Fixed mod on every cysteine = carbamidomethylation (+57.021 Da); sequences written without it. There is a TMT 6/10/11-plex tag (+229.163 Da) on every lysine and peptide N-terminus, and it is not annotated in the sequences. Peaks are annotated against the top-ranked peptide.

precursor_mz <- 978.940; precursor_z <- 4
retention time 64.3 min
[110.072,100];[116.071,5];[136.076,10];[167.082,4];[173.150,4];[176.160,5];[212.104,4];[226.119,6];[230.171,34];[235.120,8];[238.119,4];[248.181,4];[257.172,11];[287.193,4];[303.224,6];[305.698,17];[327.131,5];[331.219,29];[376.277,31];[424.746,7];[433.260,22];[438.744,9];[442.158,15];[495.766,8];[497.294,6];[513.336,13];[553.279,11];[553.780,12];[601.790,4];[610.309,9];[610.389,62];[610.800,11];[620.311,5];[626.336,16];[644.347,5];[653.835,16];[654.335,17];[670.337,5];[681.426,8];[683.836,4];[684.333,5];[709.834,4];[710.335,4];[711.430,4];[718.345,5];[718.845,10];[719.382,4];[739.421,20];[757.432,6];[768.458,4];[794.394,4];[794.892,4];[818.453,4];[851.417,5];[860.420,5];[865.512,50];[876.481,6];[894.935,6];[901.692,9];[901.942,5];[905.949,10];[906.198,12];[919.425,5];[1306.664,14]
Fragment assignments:
ion	m/z
y_1	376.277
y_2	513.336
y_2++	257.172
y_3	610.389
y_3++	305.698
y_4	681.426
y_5	768.458
y_6	865.512
y_6++	433.260
y_10	1306.664
y_10++	653.835
y_13++	794.394
b_1	331.219
y_6-NH3++	424.746
b_3-H3PO4	497.294
b_4-H3PO4	626.336
b_5-H3PO4	739.421
b_6-H3PO4	876.481
b_6-H3PO4++	438.744
b_7-H3PO4++	495.766
b_8-H3PO4++	553.279
b_10-H3PO4++	683.836
a_1	303.224
int(PN)	212.104
int(HP)	235.120
int(PND)	327.131
int(PNDD)	442.158
H immonium	110.072
whole tag	230.171
b_8-H3PO4++ M+1	553.780
y_10++ M+1	654.335
b_10-H3PO4++ M+1	684.333
y_13++ M+1	794.892
Leading candidate: TPS(+79.97)ELHNDNFSLS(+79.97)T(+79.97)IAEGSHPNDDPSAPHK
Posterior probability: 30%
Next best: TPS(+79.97)ELHNDNFS(+79.97)LS(+79.97)TIAEGSHPNDDPSAPHK (prob. 30%); TPS(+79.97)ELHNDNFS(+79.97)LST(+79.97)IAEGSHPNDDPSAPHK (prob. 20%); TPS(+79.97)ELHNDNFSLS(+79.97)TIAEGS(+79.97)HPNDDPSAPHK (prob. 5%)
The peaks do not settle the modification site.
Protein: Isoform 2 of Chondroitin sulfate proteoglycan 5 (Cspg5, Q71M36-2) | Protein's organism: Mus musculus

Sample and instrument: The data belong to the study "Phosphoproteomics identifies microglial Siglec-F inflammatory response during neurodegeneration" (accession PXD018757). organism=Mus musculus. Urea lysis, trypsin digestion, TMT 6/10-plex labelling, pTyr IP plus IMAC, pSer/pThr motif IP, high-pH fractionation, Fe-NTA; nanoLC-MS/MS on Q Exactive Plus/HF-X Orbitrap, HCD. Sample details: method: TMT labelled, phosphopeptide enrichment, LC-MS/MS. Cleaved with trypsin. Fragmentation = HCD.